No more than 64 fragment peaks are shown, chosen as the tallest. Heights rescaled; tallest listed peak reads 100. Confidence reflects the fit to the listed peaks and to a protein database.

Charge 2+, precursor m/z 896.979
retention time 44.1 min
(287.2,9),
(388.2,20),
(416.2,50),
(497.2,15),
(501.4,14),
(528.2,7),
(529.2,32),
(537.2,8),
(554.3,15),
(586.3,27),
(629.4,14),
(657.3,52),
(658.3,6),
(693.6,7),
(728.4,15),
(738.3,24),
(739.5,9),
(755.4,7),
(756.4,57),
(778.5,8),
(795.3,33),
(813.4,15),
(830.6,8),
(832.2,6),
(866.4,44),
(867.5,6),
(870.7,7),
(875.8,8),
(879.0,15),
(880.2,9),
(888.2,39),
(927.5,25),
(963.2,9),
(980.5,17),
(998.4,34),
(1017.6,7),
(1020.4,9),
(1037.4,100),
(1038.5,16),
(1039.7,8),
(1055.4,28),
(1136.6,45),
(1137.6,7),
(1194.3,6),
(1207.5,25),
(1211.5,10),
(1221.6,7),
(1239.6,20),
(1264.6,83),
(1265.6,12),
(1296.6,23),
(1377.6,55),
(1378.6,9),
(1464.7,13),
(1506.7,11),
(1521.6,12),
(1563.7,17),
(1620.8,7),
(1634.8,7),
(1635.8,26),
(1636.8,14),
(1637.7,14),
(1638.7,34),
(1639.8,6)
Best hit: (tmt)-GEIGAVGNAGP(ox)AGPAGPR
Certainty: leaning
Annotated peaks:
(287.2,9) "b1",
(388.2,20) "a2",
(416.2,50) "b2",
(497.2,15) "y5",
(501.4,14) "a3",
(528.2,7) "?",
(529.2,32) "b3",
(537.2,8) "y6-NH3",
(554.3,15) "y6",
(586.3,27) "b4",
(629.4,14) "a5",
(657.3,52) "b5",
(658.3,6) "b5+i",
(693.6,7) "?",
(728.4,15) "a6",
(738.3,24) "y8 or b6-H2O",
(739.5,9) "?",
(755.4,7) "?",
(756.4,57) "b6",
(778.5,8) "?",
(795.3,33) "y9",
(813.4,15) "b7",
(830.6,8) "?",
(832.2,6) "?",
(866.4,44) "y10",
(867.5,6) "y10+i",
(870.7,7) "?",
(875.8,8) "?",
(879.0,15) "?",
(880.2,9) "?",
(888.2,39) "prec-H2O²⁺",
(927.5,25) "b8",
(963.2,9) "?",
(980.5,17) "y11 or b9-H2O",
(998.4,34) "b9",
(1017.6,7) "?",
(1020.4,9) "y12-NH3",
(1037.4,100) "y12",
(1038.5,16) "?",
(1039.7,8) "?",
(1055.4,28) "b10",
(1136.6,45) "y13",
(1137.6,7) "y13+i",
(1194.3,6) "?",
(1207.5,25) "y14",
(1211.5,10) "?",
(1221.6,7) "b12-H2O",
(1239.6,20) "b12",
(1264.6,83) "y15",
(1265.6,12) "y15+i",
(1296.6,23) "b13",
(1377.6,55) "y16",
(1378.6,9) "y16+i",
(1464.7,13) "b15",
(1506.7,11) "y17",
(1521.6,12) "b16",
(1563.7,17) "?",
(1620.8,7) "?",
(1634.8,7) "?",
(1635.8,26) "?",
(1636.8,14) "?",
(1637.7,14) "?",
(1638.7,34) "?",
(1639.8,6) "?"

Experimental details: Sampled organism(s): Homo sapiens. Enzymatic digestion was performed using trypsin. The spectra come from Orbitrap Fusion, and fragmentation was by CID. Fragment masses are of low resolution, good to about 0.5 m/z.